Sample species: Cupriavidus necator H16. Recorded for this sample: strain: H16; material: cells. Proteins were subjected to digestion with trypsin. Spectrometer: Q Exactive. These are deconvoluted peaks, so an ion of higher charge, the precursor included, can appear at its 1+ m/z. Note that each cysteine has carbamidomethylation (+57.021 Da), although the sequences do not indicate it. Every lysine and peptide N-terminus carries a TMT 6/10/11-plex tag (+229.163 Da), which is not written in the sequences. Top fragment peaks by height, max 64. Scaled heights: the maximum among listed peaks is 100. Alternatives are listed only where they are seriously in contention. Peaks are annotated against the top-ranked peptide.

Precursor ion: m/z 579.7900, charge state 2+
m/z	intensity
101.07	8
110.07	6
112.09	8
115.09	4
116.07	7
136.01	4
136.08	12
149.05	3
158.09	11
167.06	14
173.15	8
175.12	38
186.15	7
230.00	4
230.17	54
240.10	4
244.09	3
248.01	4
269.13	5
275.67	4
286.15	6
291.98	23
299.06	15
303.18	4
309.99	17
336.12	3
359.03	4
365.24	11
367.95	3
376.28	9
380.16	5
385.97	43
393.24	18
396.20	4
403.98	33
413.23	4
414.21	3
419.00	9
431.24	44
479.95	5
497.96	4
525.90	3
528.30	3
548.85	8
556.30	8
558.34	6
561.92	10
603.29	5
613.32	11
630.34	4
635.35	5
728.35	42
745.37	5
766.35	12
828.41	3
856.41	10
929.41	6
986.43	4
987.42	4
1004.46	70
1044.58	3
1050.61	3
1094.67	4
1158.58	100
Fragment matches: [(175.12, "y1"), (303.18, "y2"), (431.24, "y3"), (603.29, "y5"), (766.35, "y6"), (393.24, "b1"), (556.30, "b2"), (613.32, "b3"), (728.35, "b4"), (856.41, "b5"), (158.09, "y1-NH3"), (286.15, "y2-NH3"), (413.23, "y3-H2O"), (414.21, "y3-NH3"), (365.24, "a1"), (528.30, "a2"), (828.41, "a5"), (1158.58, "precursor"), (336.12, "int. YGD"), (101.07, "Imm-Q"), (112.09, "Imm-R-NH3"), (136.08, "Imm-Y"), (230.17, "tag ion")]
Candidate: YYGDQQR
Match confidence: very high, 99%
Next best: none
Formula: C48[13C]4H76N13[15N]O16
Error: -1.2 ppm
Organism: Cupriavidus necator
Precursor neutral mass: 1157.565 Da
Residues whose order the peaks leave open: none